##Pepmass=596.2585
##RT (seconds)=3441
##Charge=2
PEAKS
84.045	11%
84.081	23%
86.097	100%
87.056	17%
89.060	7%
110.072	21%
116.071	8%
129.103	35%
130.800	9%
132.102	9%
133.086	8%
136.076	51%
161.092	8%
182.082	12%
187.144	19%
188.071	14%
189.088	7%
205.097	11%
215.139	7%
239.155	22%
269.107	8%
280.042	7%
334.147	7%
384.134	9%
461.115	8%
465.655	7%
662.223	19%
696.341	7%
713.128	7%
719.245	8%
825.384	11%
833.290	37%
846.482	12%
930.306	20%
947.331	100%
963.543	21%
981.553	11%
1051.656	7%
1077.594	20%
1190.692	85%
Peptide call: MHDYDGNNLL
Reliability: near certain
Modified residues: none
Chemical formula: C50H74N14O18S
Mass error: -0.1 ppm
Backbone bonds with an ion: 7 of 9
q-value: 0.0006
Protein: Multiple coagulation factor deficiency protein 2 (MCFD2, Q8NI22)
Species: Homo sapiens
Order not shown by the fragments: M1-H2, Y4-D5
Fragment matches: Imm-L/I at 86.097, Imm-N at 87.056, Imm-H at 110.072, y1 at 132.102, Imm-Y at 136.076, b2 at 269.107, b3 at 384.134, b8-NH3++ at 465.655, b5 at 662.223, b6 at 719.245, b7 at 833.290, b8-NH3 at 930.306, b8 at 947.331

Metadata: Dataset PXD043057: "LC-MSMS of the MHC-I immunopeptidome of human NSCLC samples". This sample is of Homo sapiens origin. Sample details: material: lung tumor tissue; clinical group: non-small cell lung carcinoma; extract: MHC class I immunoprecipitation (W6/32), eluted peptides. The experiment did not involve protease digestion of the sample. Spectra were acquired on orbitrap.